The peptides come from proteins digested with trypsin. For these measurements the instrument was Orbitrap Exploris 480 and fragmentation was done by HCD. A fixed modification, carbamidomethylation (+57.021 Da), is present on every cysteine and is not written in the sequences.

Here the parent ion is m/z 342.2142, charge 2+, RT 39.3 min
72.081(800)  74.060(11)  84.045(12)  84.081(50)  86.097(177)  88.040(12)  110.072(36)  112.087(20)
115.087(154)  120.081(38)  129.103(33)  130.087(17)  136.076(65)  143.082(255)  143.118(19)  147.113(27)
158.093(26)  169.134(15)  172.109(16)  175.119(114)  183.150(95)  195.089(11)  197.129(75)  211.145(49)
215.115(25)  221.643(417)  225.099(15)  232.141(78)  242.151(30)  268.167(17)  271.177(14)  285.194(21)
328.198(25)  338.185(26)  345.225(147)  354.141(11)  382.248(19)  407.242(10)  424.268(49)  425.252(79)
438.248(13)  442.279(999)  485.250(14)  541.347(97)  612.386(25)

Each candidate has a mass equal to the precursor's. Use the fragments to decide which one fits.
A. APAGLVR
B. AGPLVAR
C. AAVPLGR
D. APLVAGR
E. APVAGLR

C
The b and y ions that match come to 2 for A, 3 for B, 10 for C, 3 for D and 4 for E.

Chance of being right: 99%
Labelled peaks:
m/z 72.081: V immonium
m/z 86.097: L/I immonium
m/z 112.087: R-NH3 immonium
m/z 115.087: a2
m/z 143.082: b2
m/z 158.093: y1-NH3
m/z 169.134: int. VP-CO
m/z 175.119: y1
m/z 183.150: int. PL-CO
m/z 197.129: int. VP
m/z 211.145: int. PL
m/z 215.115: y2-NH3
m/z 221.643: y4++
m/z 232.141: y2
m/z 242.151: b3
m/z 268.167: int. AVP
m/z 271.177: y5++
m/z 328.198: y3-NH3
m/z 345.225: y3
m/z 424.268: y4-H2O
m/z 425.252: y4-NH3
m/z 442.279: y4
m/z 541.347: y5
m/z 612.386: y6